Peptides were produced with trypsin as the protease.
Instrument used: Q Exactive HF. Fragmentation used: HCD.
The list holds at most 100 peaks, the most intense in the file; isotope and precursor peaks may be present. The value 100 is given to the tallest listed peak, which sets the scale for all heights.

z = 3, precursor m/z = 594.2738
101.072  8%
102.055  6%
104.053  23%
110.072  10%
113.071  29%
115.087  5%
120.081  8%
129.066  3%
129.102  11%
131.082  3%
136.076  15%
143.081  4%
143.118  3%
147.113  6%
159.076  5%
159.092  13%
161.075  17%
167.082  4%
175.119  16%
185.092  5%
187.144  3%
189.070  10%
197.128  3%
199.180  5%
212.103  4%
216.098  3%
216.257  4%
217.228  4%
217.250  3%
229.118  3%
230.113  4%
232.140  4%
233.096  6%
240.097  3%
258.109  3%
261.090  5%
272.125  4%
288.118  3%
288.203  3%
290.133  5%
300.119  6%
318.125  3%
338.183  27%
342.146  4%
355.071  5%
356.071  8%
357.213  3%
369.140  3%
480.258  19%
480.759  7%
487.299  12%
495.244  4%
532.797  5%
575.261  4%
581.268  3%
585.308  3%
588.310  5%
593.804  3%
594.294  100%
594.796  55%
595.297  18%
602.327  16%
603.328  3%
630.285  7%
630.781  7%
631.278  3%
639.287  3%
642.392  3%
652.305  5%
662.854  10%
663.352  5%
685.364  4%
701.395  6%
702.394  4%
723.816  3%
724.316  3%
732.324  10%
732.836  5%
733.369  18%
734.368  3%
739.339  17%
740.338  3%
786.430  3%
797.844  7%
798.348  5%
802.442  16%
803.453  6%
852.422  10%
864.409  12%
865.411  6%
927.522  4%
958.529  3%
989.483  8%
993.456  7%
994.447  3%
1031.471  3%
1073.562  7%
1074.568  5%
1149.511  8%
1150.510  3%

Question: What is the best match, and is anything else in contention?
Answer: EMVATQQEMMDAQLR (99%)

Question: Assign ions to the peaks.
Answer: 101.072 (immonium Q), 102.055 (a1+), 104.053 (immonium M), 175.119 (y1+), 233.096 (a2+), 261.090 (b2+), 288.203 (y2+), 342.146 (b3-H2O+), 487.299 (y4+), 585.308 (y5-NH3+), 602.327 (y5+), 603.328 (y5+ M+1), 733.369 (y6+), 734.368 (y6+ M+1), 864.409 (y7+), 865.411 (y7+ M+1), 993.456 (y8+)